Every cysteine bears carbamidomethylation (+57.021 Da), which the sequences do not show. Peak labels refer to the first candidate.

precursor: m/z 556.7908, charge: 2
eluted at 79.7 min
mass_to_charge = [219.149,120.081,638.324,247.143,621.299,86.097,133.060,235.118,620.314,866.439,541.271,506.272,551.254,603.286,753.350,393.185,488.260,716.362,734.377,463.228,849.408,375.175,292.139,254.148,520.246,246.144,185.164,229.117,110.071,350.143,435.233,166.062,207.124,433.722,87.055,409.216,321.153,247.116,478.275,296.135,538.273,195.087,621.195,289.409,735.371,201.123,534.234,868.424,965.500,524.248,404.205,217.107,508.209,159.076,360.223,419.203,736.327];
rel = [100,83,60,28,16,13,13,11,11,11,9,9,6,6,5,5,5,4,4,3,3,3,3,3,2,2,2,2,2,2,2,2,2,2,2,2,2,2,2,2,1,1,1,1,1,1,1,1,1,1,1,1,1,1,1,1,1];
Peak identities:
86.097 → immonium L/I
87.055 → immonium N
110.071 → immonium H
120.081 → immonium F
133.060 → y1
159.076 → int GT
195.087 → int HG
207.124 → int PH-CO
219.149 → a2
229.117 → y2-NH3
235.118 → int PH
246.144 → y2
247.143 → b2
292.139 → int PHG
296.135 → int HGT
350.143 → int DPH
360.223 → b3
393.185 → int PHGT
409.216 → int HGTL
433.722 → y8++
463.228 → int IDPH
506.272 → int PHGTL
524.248 → y5-NH3
541.271 → y5
620.314 → y6-H2O
621.299 → y6-NH3
638.324 → y6
736.327 → y7-NH3
753.350 → y7
849.408 → y8-NH3
866.439 → y8
965.500 → y9
Top hit: FVIDPHGTLN
Certainty: confident, 99%
Chemical formula: C51H77N13O15 | Monoisotopic mass: 1111.5662 Da | Mass error: +0.8 ppm | Explained intensity: 88% | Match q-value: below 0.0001 | Residues whose order the peaks leave open: H6-T8

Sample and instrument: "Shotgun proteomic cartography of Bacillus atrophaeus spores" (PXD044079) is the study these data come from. The origin of the sample is Bacillus atrophaeus ATCC 9372. Recorded for this sample: strain: ATCC 9372; material: spores; extract: SDS-PAGE single band, trypsin digest. Enzyme: trypsin. What were the spectra measured on? Q Exactive HF.